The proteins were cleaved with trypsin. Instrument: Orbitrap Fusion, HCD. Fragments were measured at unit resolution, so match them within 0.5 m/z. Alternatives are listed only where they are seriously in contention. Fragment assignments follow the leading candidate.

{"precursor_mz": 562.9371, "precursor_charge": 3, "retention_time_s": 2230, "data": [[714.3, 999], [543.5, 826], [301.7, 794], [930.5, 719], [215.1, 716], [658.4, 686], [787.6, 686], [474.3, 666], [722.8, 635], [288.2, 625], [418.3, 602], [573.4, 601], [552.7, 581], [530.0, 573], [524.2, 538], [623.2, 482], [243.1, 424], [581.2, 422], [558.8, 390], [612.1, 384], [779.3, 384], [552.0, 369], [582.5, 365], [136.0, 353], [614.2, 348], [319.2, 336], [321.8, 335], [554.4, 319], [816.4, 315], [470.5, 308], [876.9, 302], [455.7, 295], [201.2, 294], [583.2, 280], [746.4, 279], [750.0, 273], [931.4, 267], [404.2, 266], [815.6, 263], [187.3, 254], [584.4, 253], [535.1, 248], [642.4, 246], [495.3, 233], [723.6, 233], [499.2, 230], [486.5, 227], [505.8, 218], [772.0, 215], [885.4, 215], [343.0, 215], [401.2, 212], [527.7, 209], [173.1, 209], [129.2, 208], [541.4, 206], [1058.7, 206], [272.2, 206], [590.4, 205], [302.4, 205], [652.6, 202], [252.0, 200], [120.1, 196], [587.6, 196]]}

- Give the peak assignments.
  319.2  y3
418.3  y4
581.2  y5
815.6  y7
930.5  y8
1058.7  y9
530.0  y9 2+
587.6  y10 2+
623.2  y11 2+
658.4  y12 2+
722.8  y13 2+
787.6  y14 2+
243.1  b2
401.2  y4-NH3
215.1  a2
120.1  imm. F
136.0  imm. Y
931.4  y8 M+1

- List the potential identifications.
  IEEAADKDSFYVSGR, probability 0.99

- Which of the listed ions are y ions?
  y3, y4, y5, y7, y8, y9, y10, y11, y12, y13 and y14.

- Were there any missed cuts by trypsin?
  Count: 1. Location: after K7.